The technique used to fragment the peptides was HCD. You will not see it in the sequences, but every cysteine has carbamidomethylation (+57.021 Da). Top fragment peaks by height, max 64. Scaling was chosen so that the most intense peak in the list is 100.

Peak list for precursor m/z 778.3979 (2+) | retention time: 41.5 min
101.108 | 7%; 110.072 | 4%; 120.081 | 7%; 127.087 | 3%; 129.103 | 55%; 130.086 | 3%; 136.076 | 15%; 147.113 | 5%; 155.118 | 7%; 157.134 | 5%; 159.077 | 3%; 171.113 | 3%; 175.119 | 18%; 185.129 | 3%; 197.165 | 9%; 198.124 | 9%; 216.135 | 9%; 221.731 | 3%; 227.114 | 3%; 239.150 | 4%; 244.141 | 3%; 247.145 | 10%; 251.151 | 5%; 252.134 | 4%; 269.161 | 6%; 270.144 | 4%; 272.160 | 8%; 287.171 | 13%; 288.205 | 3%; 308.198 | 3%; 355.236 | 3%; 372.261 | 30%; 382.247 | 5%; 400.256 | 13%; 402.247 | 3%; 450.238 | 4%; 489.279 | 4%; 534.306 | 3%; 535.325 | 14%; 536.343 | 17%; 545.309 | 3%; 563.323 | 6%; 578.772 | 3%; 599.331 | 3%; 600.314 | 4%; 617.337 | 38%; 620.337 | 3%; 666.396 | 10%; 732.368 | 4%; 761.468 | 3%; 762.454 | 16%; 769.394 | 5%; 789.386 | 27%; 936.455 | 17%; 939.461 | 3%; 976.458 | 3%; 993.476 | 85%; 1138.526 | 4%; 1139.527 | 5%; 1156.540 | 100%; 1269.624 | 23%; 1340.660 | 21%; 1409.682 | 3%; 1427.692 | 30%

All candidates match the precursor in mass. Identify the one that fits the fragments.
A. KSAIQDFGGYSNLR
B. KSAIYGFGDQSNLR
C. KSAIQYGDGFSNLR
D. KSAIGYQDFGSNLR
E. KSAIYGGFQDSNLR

B
Number of matched b and y ions: 12 for A, 20 for B, 12 for C, 14 for D and 17 for E.

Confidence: 99%
What each peak is:
y1+ +R	175.119
y2+ +L	288.205
y3+ +N	402.247
y4+ +S	489.279
y5+ +Q	617.337
y6+ +D	732.368
y7+ +G	789.386
y8+ +F	936.455
y9+ +G	993.476
y10+ +Y	1156.540
y10++	578.772
y11+ +I	1269.624
y12+ +A	1340.660
y13+ +S	1427.692
b2+ +KS	216.135
b3+ +A	287.171
b4+ +I	400.256
b5+ +Y	563.323
b6+ +G	620.337
b9+ +FGD	939.461
y5-H2O+	599.331
y5-NH3+	600.314
y9-NH3+	976.458
y10-H2O+	1138.526
y13-H2O+	1409.682
b2-H2O+	198.124
b3-H2O+	269.161
b3-NH3+	270.144
b4-H2O+	382.247
b5-H2O+	545.309
a1+	101.108
a4+	372.261
a5+	535.325
precursor-H2O++	769.394
internal AI-CO	157.134
internal SA	159.077
internal AI	185.129
internal SAI	272.160
immonium F	120.081
immonium Y	136.076
y10-H2O+ iso1	1139.527